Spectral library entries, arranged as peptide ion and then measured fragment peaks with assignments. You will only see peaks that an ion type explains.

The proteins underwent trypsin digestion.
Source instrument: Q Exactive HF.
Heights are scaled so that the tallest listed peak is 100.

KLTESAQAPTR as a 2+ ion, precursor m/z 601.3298
158.092 (int. 17) [y_1-NH3] / 175.119 (int. 100) [y_1] / 242.186 (int. 21) [b_2]
287.135 (int. 14) [int SAQ] / 356.193 (int. 23) [y_3-NH3] / 373.220 (int. 32) [y_3]
444.254 (int. 14) [y_4] / 537.279 (int. 34) [y_10^2+] / 643.355 (int. 16) [y_6]
730.384 (int. 45) [y_7] / 859.423 (int. 32) [y_8] / 960.475 (int. 95) [y_9]
1073.554 (int. 40) [y_10]
Certainty: secure

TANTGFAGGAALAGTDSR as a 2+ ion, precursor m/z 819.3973
120.081 (int. 22) [imm F] / 143.081 (int. 5) [int AA] / 145.097 (int. 22) [a_2]
155.082 (int. 6) [b_2-H2O] / 158.092 (int. 7) [y_1-NH3] / 159.077 (int. 6) [int TG]
173.092 (int. 24) [b_2] / 175.119 (int. 20) [y_1] / 186.088 (int. 5) [int AN]
188.103 (int. 6) [int NT-CO] / 198.087 (int. 8) [int NT-H2O] / 216.097 (int. 31) [int NT]
255.110 (int. 7) [int NTG-H2O] / 257.125 (int. 5) [int AGGA] / 262.151 (int. 100) [y_2]
269.124 (int. 7) [b_3-H2O] / 273.120 (int. 9) [int NTG] / 287.135 (int. 16) [b_3]
288.135 (int. 5) [int TGF-H2O] / 306.143 (int. 6) [int TGF] / 359.171 (int. 6) [y_3-H2O]
377.180 (int. 6) [y_3] / 427.194 (int. 10) [b_5-H2O] / 478.226 (int. 5) [y_4]
535.248 (int. 19) [y_5] / 574.260 (int. 5) [b_6-H2O] / 575.251 (int. 7) [b_6-NH3]
606.286 (int. 23) [y_6] / 719.368 (int. 20) [y_7] / 790.406 (int. 24) [y_8]
861.441 (int. 12) [y_9] / 918.466 (int. 25) [y_10] / 975.484 (int. 83) [y_11]
1046.522 (int. 69) [y_12] / 1250.611 (int. 27) [y_14] / 1351.649 (int. 8) [y_15]
Certainty: secure

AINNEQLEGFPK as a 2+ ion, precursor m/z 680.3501
120.081 (int. 17) [imm F] / 129.102 (int. 77) [y_1-H2O] / 130.086 (int. 14) [y_1-NH3]
147.113 (int. 19) [y_1] / 157.133 (int. 82) [a_2] / 185.129 (int. 16) [b_2]
226.154 (int. 24) [y_2-H2O] / 244.165 (int. 100) [y_2] / 299.170 (int. 8) [b_3]
358.135 (int. 14) [int NNE] / 391.234 (int. 7) [y_3] / 448.257 (int. 28) [y_4]
577.300 (int. 20) [y_5] / 690.383 (int. 15) [y_6] / 801.413 (int. 9) [y_7-NH3]
947.481 (int. 10) [y_8]
Certainty: secure

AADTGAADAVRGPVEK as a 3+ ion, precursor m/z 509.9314
129.102 (int. 100) [y_1-H2O] / 130.066 (int. 7) [y_2-NH3^2+] / 130.086 (int. 33) [y_1-NH3]
143.082 (int. 32) [b_2] / 147.113 (int. 35) [y_1] / 230.113 (int. 10) [a_3]
256.094 (int. 26) [int DTG-H2O] / 258.105 (int. 16) [b_3] / 258.145 (int. 23) [y_2-H2O]
274.105 (int. 9) [int DTG] / 276.154 (int. 10) [y_2] / 529.298 (int. 11) [y_5]
685.400 (int. 8) [y_6] / 784.463 (int. 8) [y_7] / 855.506 (int. 17) [y_8]
970.522 (int. 17) [y_9] / 1041.552 (int. 18) [y_10] / 1169.613 (int. 9) [y_12]
Certainty: secure

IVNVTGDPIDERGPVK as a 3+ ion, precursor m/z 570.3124
129.102 (int. 50) [y_1-H2O] / 130.086 (int. 18) [y_1-NH3] / 147.113 (int. 21) [y_1]
185.165 (int. 100) [a_2] / 213.159 (int. 28) [b_2] / 274.102 (int. 17) [int TGD]
326.170 (int. 12) [int DPI] / 327.203 (int. 21) [b_3] / 400.256 (int. 8) [y_4]
505.785 (int. 26) [y_9^2+] / 556.356 (int. 9) [y_5] / 611.312 (int. 5) [int PIDER]
642.330 (int. 5) [y_12^2+] / 685.398 (int. 37) [y_6] / 800.425 (int. 29) [y_7]
913.509 (int. 13) [y_8] / 993.539 (int. 7) [y_9-NH3] / 1010.560 (int. 71) [y_9]
1182.608 (int. 10) [y_11] / 1283.663 (int. 15) [y_12]
Certainty: secure